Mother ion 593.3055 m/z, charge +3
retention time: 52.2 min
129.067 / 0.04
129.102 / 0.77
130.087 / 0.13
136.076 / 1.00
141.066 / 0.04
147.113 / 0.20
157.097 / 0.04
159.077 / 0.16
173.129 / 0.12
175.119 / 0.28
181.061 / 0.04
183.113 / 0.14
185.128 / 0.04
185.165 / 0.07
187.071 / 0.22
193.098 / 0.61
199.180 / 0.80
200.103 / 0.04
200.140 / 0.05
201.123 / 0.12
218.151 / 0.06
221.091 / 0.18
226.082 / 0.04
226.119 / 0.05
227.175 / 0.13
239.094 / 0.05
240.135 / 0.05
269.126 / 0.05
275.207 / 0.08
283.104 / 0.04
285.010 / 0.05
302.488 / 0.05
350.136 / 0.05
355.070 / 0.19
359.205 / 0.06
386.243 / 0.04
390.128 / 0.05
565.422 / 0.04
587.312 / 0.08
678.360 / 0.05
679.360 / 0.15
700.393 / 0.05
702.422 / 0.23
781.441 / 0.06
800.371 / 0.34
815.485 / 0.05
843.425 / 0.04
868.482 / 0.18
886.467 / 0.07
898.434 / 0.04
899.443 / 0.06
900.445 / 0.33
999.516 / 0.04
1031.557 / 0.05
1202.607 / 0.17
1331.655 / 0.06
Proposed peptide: LIGYEGNYSTYLEKK
P(correct): 0.99
Not ruled out: none
Elemental formula: C82H124N18O26; Theoretical neutral mass: 1776.8934 Da; Precursor error: +0.7 ppm
Assigned peaks:
- immonium Y, 136.076
- a2, 199.180
- y1-H2O, 129.102
- y1, 147.113
- y7, 868.482
- y10, 1202.607
- b2, 227.175
- y1-NH3, 130.087
- precursor-H2O+++, 587.312
- y2, 275.207
- y11, 1331.655
- y6, 781.441
- y8, 1031.557
- GYE internal, 350.136
- y3-H2O, 386.243

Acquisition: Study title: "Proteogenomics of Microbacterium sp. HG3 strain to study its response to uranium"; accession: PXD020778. This one is from Microbacterium sp. Sample conditions: strain: HG3. The proteins had been digested by trypsin. Run on Q Exactive HF.